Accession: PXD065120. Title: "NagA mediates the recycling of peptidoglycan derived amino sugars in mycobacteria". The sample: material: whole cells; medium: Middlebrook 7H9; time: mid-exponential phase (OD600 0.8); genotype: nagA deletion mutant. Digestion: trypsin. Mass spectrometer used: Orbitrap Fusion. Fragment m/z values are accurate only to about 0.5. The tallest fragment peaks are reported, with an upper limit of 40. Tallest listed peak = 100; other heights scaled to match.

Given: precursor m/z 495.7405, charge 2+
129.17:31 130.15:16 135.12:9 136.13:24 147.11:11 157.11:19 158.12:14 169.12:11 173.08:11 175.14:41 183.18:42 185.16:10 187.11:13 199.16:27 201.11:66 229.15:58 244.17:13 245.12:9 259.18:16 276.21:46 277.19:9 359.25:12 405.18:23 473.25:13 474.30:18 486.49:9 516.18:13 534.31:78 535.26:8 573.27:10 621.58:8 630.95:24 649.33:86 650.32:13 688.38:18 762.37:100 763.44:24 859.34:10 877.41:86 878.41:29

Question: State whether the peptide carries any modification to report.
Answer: No, none to report.

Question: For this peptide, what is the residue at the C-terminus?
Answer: Arginine, symbol R.

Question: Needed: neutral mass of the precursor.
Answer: First m/z − 1.00728, then × 2: 989.466 Da.

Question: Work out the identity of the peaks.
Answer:
175.14	y1
276.21	y2
405.18	y3
534.31	y4
649.33	y5
762.37	y6
877.41	y7
229.15	b2
157.11	y1-18
259.18	y2-17
201.11	a2
535.26	y4 13C
650.32	y5 13C
763.44	y6 13C
878.41	y7 13C

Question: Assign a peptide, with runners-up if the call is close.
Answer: LDLDEETR, 99%

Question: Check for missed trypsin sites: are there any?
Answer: Zero missed sites.

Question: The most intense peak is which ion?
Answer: Ion: y6. m/z: 762.37. Corresponds to the last 6 residues (LDEETR), charge 1+.

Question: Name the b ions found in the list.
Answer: b2.